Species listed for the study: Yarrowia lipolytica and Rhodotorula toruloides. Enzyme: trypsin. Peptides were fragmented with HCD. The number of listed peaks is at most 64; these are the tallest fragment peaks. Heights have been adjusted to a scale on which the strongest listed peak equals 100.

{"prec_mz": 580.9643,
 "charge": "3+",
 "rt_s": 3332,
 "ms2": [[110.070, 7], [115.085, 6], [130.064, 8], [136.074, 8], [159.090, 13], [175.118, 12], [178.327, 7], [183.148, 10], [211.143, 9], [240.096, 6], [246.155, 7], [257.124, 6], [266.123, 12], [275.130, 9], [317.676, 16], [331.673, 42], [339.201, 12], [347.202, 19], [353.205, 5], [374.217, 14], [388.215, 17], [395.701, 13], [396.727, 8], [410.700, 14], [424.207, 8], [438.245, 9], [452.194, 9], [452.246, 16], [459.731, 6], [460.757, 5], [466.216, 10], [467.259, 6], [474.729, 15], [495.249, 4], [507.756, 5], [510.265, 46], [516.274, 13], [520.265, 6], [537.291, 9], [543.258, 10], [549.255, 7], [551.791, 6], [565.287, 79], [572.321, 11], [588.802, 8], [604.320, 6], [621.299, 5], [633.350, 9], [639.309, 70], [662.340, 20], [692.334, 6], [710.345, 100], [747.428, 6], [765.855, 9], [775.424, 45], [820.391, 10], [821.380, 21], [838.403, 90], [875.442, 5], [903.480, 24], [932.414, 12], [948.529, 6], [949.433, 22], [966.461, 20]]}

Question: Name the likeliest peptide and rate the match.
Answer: AGHWLPLQQAEYTAR (prob. 99%)

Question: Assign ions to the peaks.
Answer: 110.070 (Imm-H), 136.074 (Imm-Y), 159.090 (Imm-W), 175.118 (y1), 183.148 (int(LP-CO)), 211.143 (int(LP)), 246.155 (y2), 257.124 (int(QQ)), 266.123 (b3), 331.673 (b6^2+), 339.201 (int(PLQ)), 347.202 (y3), 388.215 (b7^2+), 410.700 (y7-H2O^2+), 452.246 (b8^2+), 467.259 (int(PLQQ)), 474.729 (y8-H2O^2+), 507.756 (b9-NH3^2+), 510.265 (y4), 516.274 (b9^2+), 537.291 (a5), 551.791 (b10^2+), 565.287 (b5), 588.802 (y10^2+), 621.299 (y5-H2O), 639.309 (y5), 662.340 (b6), 692.334 (y6-H2O), 710.345 (y6), 747.428 (a7), 775.424 (b7), 820.391 (y7-H2O), 821.380 (y7-NH3), 838.403 (y7), 903.480 (b8), 949.433 (y8-NH3), 966.461 (y8)

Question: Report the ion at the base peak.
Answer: At m/z 710.345: y6, corresponding to the last 6 residues (AEYTAR), charge 1+.

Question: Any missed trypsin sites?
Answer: The peptide contains none.

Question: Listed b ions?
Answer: b3, b5, b6, b7, b8, b9 and b10.

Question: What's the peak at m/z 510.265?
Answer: The peak at m/z 510.265 is the ion y4, which here means the last 4 residues (YTAR), charge 1+.